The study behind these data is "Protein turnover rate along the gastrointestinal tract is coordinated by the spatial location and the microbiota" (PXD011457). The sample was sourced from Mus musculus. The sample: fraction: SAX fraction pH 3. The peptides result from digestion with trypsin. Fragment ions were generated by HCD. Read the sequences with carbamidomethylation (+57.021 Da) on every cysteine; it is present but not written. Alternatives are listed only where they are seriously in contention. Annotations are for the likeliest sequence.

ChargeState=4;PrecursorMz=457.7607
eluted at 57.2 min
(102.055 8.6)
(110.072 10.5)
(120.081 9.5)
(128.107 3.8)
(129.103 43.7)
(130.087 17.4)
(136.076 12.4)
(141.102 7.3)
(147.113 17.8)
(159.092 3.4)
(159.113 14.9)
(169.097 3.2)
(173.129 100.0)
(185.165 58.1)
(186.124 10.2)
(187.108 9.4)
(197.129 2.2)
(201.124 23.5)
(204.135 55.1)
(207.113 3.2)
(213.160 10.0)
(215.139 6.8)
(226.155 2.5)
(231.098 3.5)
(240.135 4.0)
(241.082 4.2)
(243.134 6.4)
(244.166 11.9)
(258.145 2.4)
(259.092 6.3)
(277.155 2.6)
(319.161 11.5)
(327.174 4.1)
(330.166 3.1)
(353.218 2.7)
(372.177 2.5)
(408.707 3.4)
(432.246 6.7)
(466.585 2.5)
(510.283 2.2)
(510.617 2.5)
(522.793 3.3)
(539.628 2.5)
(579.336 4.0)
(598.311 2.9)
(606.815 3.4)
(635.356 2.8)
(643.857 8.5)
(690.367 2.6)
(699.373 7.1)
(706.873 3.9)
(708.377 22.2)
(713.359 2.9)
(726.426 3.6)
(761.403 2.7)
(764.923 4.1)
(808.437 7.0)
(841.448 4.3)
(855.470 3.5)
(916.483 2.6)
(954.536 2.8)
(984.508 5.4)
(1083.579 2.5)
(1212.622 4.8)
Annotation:
mz,ion
147.113,y1 +K
204.135,y2 +G
319.161,y3 +D
432.246,y4 +L
916.483,y8
522.793,y9(2+) +K
579.336,y10(2+) +L
643.857,y11(2+) +E
708.377,y12(2+) +E
764.923,y13(2+) +L
510.283,y13(3+)
808.437,y14(2+) +S
213.160,b2 +LV
129.103,y1-18
130.087,y1-17
186.124,y2-18
187.108,y2-17
699.373,y12-18(2+)
185.165,a2
173.129,int SL-28
201.124,int SL
215.139,int LE-28
231.098,int EE-28
241.082,int EE-18
243.134,int LE
259.092,int EE
330.166,int SLE
372.177,int LEE
102.055,imm E
510.617,y13(3+) isotope
Candidates:
1. LVSLEELKRQAELDGK [0.99]
Elemental formula: C79H138N22O27
Theoretical neutral mass: 1827.0102 Da
Mass error: +1.9 ppm
Backbone bonds with an ion: 11 of 15
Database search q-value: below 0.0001
Organism: Mus musculus
Observed mass: 1827.014 Da
Residues whose order the peaks leave open: L1-V2, R9-E12